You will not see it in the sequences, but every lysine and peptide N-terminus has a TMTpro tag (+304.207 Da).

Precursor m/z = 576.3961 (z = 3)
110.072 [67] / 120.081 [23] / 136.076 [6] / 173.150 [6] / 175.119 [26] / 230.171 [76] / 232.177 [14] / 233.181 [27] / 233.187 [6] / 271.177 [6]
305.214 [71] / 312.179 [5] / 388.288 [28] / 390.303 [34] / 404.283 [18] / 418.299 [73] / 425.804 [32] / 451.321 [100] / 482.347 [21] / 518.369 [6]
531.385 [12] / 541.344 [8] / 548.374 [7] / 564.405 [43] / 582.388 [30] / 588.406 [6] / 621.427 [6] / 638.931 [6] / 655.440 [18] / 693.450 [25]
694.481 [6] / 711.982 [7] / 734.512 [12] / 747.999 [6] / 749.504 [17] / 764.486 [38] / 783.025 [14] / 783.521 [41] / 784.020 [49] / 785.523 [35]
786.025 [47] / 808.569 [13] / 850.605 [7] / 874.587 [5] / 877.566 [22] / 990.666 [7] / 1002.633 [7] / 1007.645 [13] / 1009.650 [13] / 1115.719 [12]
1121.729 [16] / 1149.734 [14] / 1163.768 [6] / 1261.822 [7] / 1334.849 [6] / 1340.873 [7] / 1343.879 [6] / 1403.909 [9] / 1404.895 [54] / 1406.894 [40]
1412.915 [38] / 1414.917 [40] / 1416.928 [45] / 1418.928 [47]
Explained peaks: y1 +K at 451.321, y2 +L at 564.405, y3 +E at 693.450, y4 +A at 764.486, y5 +L at 877.566, y6^2 +K at 655.440, b1 +L at 418.299, b2 +K at 850.605, b2^2 at 425.804, b3^2 +L at 482.347, b5 +AE at 1163.768, b5^2 at 582.388, b6^2 +L at 638.931, a1 at 390.303, tag ion at 305.214
Hits: {"LKLAELK": 0.85, "LKIAELK": 0.15}
Precursor error: +7.3 ppm
Share of listed intensity explained: 35%
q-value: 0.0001
Measured neutral mass: 1726.166 Da
Order taken from the database: none

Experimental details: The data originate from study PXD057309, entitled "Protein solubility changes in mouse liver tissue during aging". Sampled organism(s): Mus musculus. Liver fractions run on short gels, in-gel trypsin digestion, TMT 18-plex labelling, pooled, basic pH reverse-phase offline fractionation, nano C18 acidic LC-MS/MS (90 min) in data-dependent HCD mode. The proteins were cleaved with trypsin. Acquisition details: instrument Orbitrap Exploris 480, fragmentation HCD.